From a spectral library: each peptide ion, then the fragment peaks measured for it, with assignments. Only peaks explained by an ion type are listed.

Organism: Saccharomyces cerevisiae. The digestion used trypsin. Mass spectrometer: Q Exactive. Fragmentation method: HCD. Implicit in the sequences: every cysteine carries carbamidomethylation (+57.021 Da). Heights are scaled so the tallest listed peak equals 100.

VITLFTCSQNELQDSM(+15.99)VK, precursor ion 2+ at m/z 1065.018
1555.675 / 100 y13
314.208 / 81 b3
296.197 / 68 b3-H2O
1294.598 / 65 y11
1454.628 / 60 y12
1702.746 / 59 y14
409.281 / 48 b4-H2O
595.276 / 45 y5
723.335 / 43 y6
1079.504 / 43 y9
213.160 / 42 b2
836.420 / 39 y7
480.249 / 38 y4
185.165 / 35 a2
1491.672 / 31 y13-CH4SO
427.292 / 28 b4
215.139 / 25 int IT
362.208 / 23 int TLF
1638.745 / 22 y14-CH4SO
965.462 / 21 y8
1207.561 / 19 y10
1230.594 / 18 y11-CH4SO
574.360 / 15 b5
1015.505 / 15 y9-CH4SO
657.398 / 15 b6-H2O
393.216 / 14 y3
187.144 / 14 int IT-CO
399.297 / 13 a4
1437.606 / 13 y12-NH3
246.181 / 12 y2
1190.537 / 12 y10-NH3
416.252 / 12 y4-CH4SO
556.348 / 12 b5-H2O
Reliability: confident

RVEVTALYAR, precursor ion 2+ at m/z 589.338
580.826 / 100 precursor-NH3^2
175.119 / 48 y1
86.097 / 35 imm(L/I)
136.076 / 30 imm(Y)
769.455 / 25 b7
793.458 / 23 y7
1021.569 / 22 y9
157.109 / 17 y1-H2O
922.498 / 16 y8
1003.556 / 15 b9
580.333 / 15 precursor-H2O^2
385.221 / 13 b3
694.385 / 13 y6
932.523 / 13 b8
656.375 / 12 b6
567.324 / 12 b5-H2O
229.130 / 11 y2-NH3
392.192 / 10 y3-NH3
741.466 / 10 a7
975.557 / 8 a9
112.088 / 8 imm(R-NH3)
158.092 / 7 y1-NH3
367.206 / 6 b3-H2O
Reliability: confident

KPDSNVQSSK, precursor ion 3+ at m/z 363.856
542.257 / 100 b5
432.209 / 85 y4-NH3
321.177 / 83 y3
129.103 / 50 y1-H2O
147.113 / 45 y1
84.082 / 44 imm(K-NH3)
525.230 / 42 b5-NH3
449.237 / 42 y4
234.146 / 39 y2
641.324 / 37 b6
84.045 / 37 imm(Q-NH3)
431.225 / 29 y4-H2O
428.213 / 25 b4
101.071 / 16 imm(Q)
130.086 / 16 y1-NH3
524.250 / 15 b5-H2O
Reliability: confident